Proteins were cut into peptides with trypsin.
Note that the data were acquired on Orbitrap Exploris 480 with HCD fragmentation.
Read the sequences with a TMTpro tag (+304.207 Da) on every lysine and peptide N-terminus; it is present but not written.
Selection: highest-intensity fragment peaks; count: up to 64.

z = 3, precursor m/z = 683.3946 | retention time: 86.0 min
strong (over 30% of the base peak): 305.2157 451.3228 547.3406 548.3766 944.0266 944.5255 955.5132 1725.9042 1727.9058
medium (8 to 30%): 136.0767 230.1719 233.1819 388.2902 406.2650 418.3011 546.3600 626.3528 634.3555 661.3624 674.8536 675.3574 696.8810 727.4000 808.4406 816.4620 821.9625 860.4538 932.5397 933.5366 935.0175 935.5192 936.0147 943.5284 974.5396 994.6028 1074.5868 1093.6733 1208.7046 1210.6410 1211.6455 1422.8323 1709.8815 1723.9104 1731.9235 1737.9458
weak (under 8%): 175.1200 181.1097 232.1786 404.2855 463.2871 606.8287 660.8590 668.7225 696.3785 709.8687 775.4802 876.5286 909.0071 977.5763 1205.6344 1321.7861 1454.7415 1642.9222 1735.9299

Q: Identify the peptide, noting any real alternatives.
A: {"TGYTLDVTTGQRK": "confident"}

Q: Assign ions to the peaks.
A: {"immonium Y": 136.0767, "tag ion": 305.2157, "b1": 406.2650, "y1": 451.3228, "b2": 463.2871, "y7 2+": 547.3406, "b3": 626.3528, "b4": 727.4000, "y4-NH3": 775.4802, "y12 2+": 821.9625, "y5-NH3": 876.5286, "b6": 955.5132, "y6-NH3": 977.5763, "y6": 994.6028, "y7": 1093.6733, "y8": 1208.7046, "y9": 1321.7861, "y10": 1422.8323, "y12": 1642.9222}

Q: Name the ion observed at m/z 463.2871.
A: That peak, m/z 463.2871, is b2: the first 2 residues (TG), charge 1+.

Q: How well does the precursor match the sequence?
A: Error +3.0 ppm vs. calculated m/z 683.3926.